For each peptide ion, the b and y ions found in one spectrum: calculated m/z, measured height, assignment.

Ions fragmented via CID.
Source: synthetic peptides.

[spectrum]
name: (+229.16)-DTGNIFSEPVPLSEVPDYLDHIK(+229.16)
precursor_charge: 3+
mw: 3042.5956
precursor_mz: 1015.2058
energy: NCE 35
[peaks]
313.7130 : 20 = y3(2+)
345.1971 : 20 = b1
371.2265 : 20 = y4(2+)
376.2757 : 280 = y1
427.7685 : 60 = y5(2+)
446.2448 : 20 = b2
489.3598 : 170 = y2
503.2663 : 20 = b3
509.3002 : 130 = y6(2+)
615.3400 : 360 = y8(2+)
617.3092 : 110 = b4
626.4187 : 190 = y3
664.8742 : 170 = y9(2+)
729.3955 : 40 = y10(2+)
730.3933 : 270 = b5
741.4457 : 160 = y4
772.9116 : 90 = y11(2+)
829.4536 : 60 = y12(2+)
854.5297 : 120 = y5
877.4617 : 500 = b6
927.5142 : 60 = y14(2+)
964.4937 : 160 = b7
976.0405 : 360 = y15(2+)
1017.5930 : 20 = y6
1040.5619 : 50 = y16(2+)
1084.0779 : 60 = y17(2+)
1093.5364 : 490 = b8
1132.6200 : 50 = y7
1157.6121 : 50 = y18(2+)
1190.5891 : 40 = b9
1214.1541 : 30 = y19(2+)
1229.6727 : 999 = y8
1271.1755 : 60 = y20(2+)
1278.1288 : 100 = b21(2+)
1289.6575 : 699 = b10
1328.7412 : 80 = y9
1334.6708 : 160 = b22(2+)
1350.2101 : 90 = y22(2+)
1386.7102 : 20 = b11
1457.7838 : 30 = y10
1499.7943 : 80 = b12
1544.8158 : 70 = y11
1657.8999 : 20 = y12
1715.8689 : 30 = b14
1754.9526 : 90 = y13
1814.9374 : 100 = b15

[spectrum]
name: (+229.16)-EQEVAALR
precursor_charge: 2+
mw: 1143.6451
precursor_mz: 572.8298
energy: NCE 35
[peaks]
175.1190 : 90 = y1
288.2030 : 759 = y2
329.6978 : 10 = y6(2+)
359.2401 : 100 = y3
430.2773 : 70 = y4
487.2714 : 40 = b2
529.3456 : 20 = y5
616.3140 : 40 = b3
658.3882 : 30 = y6
715.3824 : 70 = b4
786.4468 : 160 = y7
857.4566 : 999 = b6
970.5406 : 160 = b7

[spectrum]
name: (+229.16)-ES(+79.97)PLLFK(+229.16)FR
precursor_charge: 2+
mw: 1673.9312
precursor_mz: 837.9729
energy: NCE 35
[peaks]
322.1874 : 30 = y2
359.2128 : 80 = b1
526.2112 : 160 = b2
526.8445 : 20 = y6(2+)
575.3709 : 80 = y7(2+)
658.8701 : 40 = y8(2+)
677.3828 : 50 = b7(2+)
679.4453 : 90 = y3
736.3480 : 50 = b4
750.9171 : 40 = b8(2+)
826.5137 : 120 = y4
849.4321 : 40 = b5
939.5977 : 70 = y5
996.5005 : 30 = b6
1149.7346 : 999 = y7
1316.7329 : 40 = y8
1353.7583 : 20 = b7
1500.8268 : 20 = b8

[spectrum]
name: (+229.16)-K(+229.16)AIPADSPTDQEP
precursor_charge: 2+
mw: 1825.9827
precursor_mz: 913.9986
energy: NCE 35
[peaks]
527.8367 : 150 = b6(2+)
571.3527 : 40 = b7(2+)
587.4281 : 30 = b1
658.4652 : 140 = b2
670.4030 : 20 = b9(2+)
686.2991 : 20 = y6
727.9164 : 220 = b10(2+)
771.5493 : 260 = b3
773.3312 : 80 = y7
791.9457 : 230 = b11(2+)
856.4670 : 999 = b12(2+)
868.6021 : 10 = b4
939.6392 : 20 = b5
1054.6661 : 280 = b6
1056.4480 : 100 = y10
1141.6981 : 70 = b7
1454.8256 : 20 = b10

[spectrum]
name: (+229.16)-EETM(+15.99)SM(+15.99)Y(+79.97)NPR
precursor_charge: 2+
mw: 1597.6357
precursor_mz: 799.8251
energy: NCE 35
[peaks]
272.1717 : 40 = y2
359.2128 : 60 = b1
386.2146 : 10 = y3
488.2554 : 90 = b2
505.6772 : 20 = y7(2+)
556.2010 : 20 = y8(2+)
589.3031 : 20 = b3
629.2443 : 20 = y4
736.3385 : 999 = b4
776.2797 : 60 = y5
863.3117 : 30 = y6
970.4059 : 10 = b6
1111.3948 : 40 = y8
1240.4374 : 10 = y9
1327.4785 : 30 = b8
1424.5312 : 10 = b9

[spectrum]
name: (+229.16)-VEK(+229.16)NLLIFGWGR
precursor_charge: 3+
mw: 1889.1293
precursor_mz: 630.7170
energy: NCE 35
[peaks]
232.1404 : 10 = y2
329.2386 : 50 = b1
408.2732 : 90 = b3(2+)
418.2197 : 20 = y3
458.2812 : 120 = b2
465.2946 : 350 = b4(2+)
475.2412 : 100 = y4
521.8367 : 529 = b5(2+)
578.3787 : 999 = b6(2+)
622.3096 : 200 = y5
634.9208 : 90 = b7(2+)
708.4550 : 190 = b8(2+)
716.9349 : 190 = y10(2+)
735.3937 : 260 = y6
736.9657 : 400 = b9(2+)
781.4562 : 260 = y11(2+)
815.5391 : 10 = b3
830.0054 : 70 = b10(2+)
848.4777 : 200 = y7
858.5161 : 180 = b11(2+)
961.5618 : 50 = y8
1042.6661 : 10 = b5
1075.6047 : 30 = y9
1155.7501 : 10 = b6

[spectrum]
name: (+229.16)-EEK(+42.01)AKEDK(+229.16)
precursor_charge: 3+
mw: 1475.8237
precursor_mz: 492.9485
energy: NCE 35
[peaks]
246.1550 : 10 = y2(2+)
310.6763 : 30 = y3(2+)
329.6841 : 30 = b3(2+)
359.2128 : 60 = b1
365.2027 : 50 = b4(2+)
374.7238 : 70 = y4(2+)
376.2757 : 999 = y1
410.2423 : 40 = y5(2+)
429.2502 : 190 = b5(2+)
488.2554 : 60 = b2
551.2849 : 150 = b7(2+)
559.8163 : 40 = y7(2+)
620.3453 : 789 = y3
658.3609 : 140 = b3
729.3980 : 260 = b4
748.4402 : 50 = y4
819.4774 : 20 = y5
857.4930 : 20 = b5

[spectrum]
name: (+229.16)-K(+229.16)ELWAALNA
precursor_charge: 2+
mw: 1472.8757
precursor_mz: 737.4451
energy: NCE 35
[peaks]
317.1819 : 10 = y3
508.3207 : 150 = b4(2+)
543.8392 : 340 = b5(2+)
579.3578 : 460 = b6(2+)
587.4281 : 20 = b1
635.8998 : 999 = b7(2+)
645.3355 : 40 = y6
692.9213 : 989 = b8(2+)
716.4707 : 60 = b2
829.5547 : 40 = b3
1015.6341 : 50 = b4
1086.6711 : 50 = b5
1157.7083 : 50 = b6
1270.7924 : 30 = b7

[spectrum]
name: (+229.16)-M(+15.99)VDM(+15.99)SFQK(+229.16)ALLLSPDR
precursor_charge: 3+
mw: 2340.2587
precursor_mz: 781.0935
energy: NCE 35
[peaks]
591.3010 : 500 = b3
875.9898 : 500 = y13(2+)
934.5249 : 500 = b12(2+)
1084.0808 : 999 = b15(2+)

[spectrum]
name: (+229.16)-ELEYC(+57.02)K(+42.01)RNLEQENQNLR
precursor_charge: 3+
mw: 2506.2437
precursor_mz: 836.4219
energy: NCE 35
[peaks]
288.2030 : 30 = y2
322.6774 : 10 = y5(2+)
359.2128 : 210 = b1
402.2459 : 40 = y3
451.2279 : 20 = y7(2+)
472.2969 : 140 = b2
515.7493 : 10 = y8(2+)
530.3045 : 60 = y4
547.7731 : 10 = b6(2+)
601.3395 : 500 = b3
625.8237 : 230 = b7(2+)
629.3127 : 30 = y10(2+)
644.3475 : 430 = y5
682.8452 : 280 = b8(2+)
707.3633 : 80 = y11(2+)
739.3871 : 270 = b9(2+)
764.4028 : 260 = b4
773.3900 : 250 = y6
792.4161 : 70 = y12(2+)
803.9084 : 999 = b10(2+)
867.9377 : 120 = b11(2+)
872.4314 : 80 = y13(2+)
901.4486 : 450 = y7
924.4334 : 220 = b5
932.4590 : 579 = b12(2+)
989.4805 : 10 = b13(2+)
1018.4844 : 180 = y15(2+)
1030.4912 : 170 = y8
1075.0264 : 60 = y16(2+)
1094.5389 : 110 = b6
1143.5753 : 100 = y9
1167.0732 : 420 = b16(2+)
1250.6400 : 20 = b7
1257.6182 : 130 = y10
1364.6830 : 10 = b8

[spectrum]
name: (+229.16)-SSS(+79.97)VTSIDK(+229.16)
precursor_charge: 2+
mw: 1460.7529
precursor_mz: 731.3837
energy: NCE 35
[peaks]
317.2022 : 70 = b1
376.2757 : 999 = y1
404.2343 : 60 = b2
491.3027 : 200 = y2
529.7703 : 10 = y7(2+)
571.2326 : 40 = b3
573.2863 : 80 = y8(2+)
604.3867 : 160 = y3
670.3010 : 30 = b4
691.4188 : 909 = y4
771.3487 : 40 = b5
792.4664 : 440 = y5
858.3807 : 10 = b6
891.5349 : 500 = y6
971.4648 : 60 = b7
1058.5332 : 40 = y7
1086.4917 : 350 = b8
1145.5653 : 30 = y8